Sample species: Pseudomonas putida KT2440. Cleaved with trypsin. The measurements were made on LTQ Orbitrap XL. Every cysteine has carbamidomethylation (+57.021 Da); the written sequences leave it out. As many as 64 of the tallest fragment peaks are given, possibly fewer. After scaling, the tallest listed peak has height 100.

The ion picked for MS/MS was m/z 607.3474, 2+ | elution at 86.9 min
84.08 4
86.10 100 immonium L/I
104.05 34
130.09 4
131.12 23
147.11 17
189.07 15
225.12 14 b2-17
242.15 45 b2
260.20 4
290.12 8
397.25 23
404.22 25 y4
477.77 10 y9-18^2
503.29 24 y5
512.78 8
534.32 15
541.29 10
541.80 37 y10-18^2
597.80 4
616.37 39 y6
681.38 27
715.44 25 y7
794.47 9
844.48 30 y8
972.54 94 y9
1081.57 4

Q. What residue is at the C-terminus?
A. Arginine, symbol R.

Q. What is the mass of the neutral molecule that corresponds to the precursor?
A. That works out to 1212.680 Da: (m/z − 1.00728) × 2.

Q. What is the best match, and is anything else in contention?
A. IQQEVLVTAGR (almost certain)
Probably co-isolated: MGTEIFHHLK, 2+, precursor 606.81. Ions: y1 147.11, b2 189.07, y2 260.20, b3 290.12, y3 397.25, y5 681.38, y9 1081.57